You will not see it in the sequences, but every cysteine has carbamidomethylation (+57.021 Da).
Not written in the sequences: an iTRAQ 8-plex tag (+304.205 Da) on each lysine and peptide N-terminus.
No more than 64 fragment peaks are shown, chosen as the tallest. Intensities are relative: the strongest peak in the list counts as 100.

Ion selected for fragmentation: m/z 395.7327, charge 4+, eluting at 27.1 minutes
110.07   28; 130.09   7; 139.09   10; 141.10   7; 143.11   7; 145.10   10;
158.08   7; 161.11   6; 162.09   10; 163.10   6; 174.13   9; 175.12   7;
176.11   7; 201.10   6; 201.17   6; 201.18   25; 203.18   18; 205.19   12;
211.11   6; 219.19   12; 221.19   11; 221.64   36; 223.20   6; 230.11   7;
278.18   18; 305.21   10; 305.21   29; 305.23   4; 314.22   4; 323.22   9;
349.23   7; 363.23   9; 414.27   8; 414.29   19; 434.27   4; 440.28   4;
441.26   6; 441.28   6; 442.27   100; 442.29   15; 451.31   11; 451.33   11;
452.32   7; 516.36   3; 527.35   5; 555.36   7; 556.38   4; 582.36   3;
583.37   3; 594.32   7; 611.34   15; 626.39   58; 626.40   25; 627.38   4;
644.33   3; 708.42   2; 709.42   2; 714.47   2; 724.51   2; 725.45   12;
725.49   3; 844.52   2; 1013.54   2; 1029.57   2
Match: HIAVFPCK
P(correct): 0.95
Alternative assignments: none
Matched intensity: 48% | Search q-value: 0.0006
Annotated peaks: 110.07 = immonium H, 221.64 = b1(2+), 278.18 = b2(2+), 305.21 = whole tag, 363.23 = b4(2+), 414.27 = a1, 442.27 = b1, 451.31 = y1, 527.35 = a2, 555.36 = b2, 594.32 = y2-NH3, 611.34 = y2, 626.39 = b3, 725.45 = b4

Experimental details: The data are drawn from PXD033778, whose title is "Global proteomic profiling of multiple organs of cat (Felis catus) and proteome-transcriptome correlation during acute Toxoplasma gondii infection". The specimen is from Felis catus. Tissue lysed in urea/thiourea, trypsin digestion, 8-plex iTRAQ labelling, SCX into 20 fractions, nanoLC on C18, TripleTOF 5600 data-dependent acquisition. Conditions of this sample: time: 7 days post-infection. Peptides were produced with trypsin as the protease. Mass spectrometer used: TripleTOF 5600.